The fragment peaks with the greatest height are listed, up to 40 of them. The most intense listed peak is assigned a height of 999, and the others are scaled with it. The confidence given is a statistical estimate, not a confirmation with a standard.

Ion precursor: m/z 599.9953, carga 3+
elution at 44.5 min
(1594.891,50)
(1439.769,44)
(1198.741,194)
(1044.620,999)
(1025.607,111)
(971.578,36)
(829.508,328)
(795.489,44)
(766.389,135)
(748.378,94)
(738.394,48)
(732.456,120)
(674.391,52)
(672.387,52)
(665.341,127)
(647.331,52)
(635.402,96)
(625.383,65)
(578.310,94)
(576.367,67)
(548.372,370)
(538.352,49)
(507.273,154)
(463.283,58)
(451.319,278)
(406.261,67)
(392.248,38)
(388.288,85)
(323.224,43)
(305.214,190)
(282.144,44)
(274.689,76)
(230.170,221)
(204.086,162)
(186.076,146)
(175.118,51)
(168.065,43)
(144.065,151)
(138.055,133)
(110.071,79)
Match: (+304.21)-SDASTPPSPK(+304.21), carrying O-linked sugar of composition HexNAc1 (+203.079 Da) at an undetermined site
Chance of being right: 0.90
Observed mass: 1796.964 Da
Labelled peaks: ox HexNAc fragment = 138.055, ox HexNAc fragment = 144.065, ox HexNAc-2H2O = 168.065, ox HexNAc-H2O = 186.076, ox HexNAc = 204.086, y2++ = 274.689, internal-PPS = 282.144, cleaved tag = 305.214, b1+ = 392.248, y1+ = 451.319, b2+ = 507.273, y2+ = 548.372, b3+ = 578.310, y3+ = 635.402, b4-H2O+ = 647.331, b4+ = 665.341, y4+ = 732.456, a5+ = 738.394, b5-H2O+ = 748.378, b5+ = 766.389, y5+ = 829.508, Y0+ = 1594.891

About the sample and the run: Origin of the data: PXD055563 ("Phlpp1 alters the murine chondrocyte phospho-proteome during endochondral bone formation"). Sample species: Mus musculus. Sample conditions: material: chondrocytes; extract: total protein (unenriched); fraction: 11. The protease here was trypsin. Instrument: Orbitrap Fusion Lumos.